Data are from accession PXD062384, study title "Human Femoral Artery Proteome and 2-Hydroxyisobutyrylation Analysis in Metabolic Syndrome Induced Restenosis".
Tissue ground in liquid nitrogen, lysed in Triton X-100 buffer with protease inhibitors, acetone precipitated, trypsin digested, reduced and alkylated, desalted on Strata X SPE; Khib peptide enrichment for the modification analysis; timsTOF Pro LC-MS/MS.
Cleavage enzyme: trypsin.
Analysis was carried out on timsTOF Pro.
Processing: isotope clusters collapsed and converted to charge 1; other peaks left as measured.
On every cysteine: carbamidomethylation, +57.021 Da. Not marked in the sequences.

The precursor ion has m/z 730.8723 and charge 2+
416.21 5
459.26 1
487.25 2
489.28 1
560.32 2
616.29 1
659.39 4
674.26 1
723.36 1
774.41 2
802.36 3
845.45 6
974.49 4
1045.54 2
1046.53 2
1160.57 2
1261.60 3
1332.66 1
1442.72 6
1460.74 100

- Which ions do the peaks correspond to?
  416.21 -> b4; 459.26 -> a5; 487.25 -> b5; 489.28 -> y4; 560.32 -> y5; 616.29 -> b6; 659.39 -> y6; 774.41 -> y7; 802.36 -> b8; 845.45 -> y8; 974.49 -> y9; 1045.54 -> y10; 1160.57 -> y11; 1261.60 -> y12; 1332.66 -> y13; 1460.74 -> parent

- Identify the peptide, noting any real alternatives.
  KATDAEADVASLNR, firm, 99%

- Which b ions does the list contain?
  b4, b5, b6 and b8.

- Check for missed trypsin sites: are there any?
  It contains 1, located after K1.

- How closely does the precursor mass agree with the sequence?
  Error in ppm: +2.3 (calculated m/z 730.8706).

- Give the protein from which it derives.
  Tropomyosin beta chain (TPM2, P07951), residues 77 to 90 (shared; other genes: 1).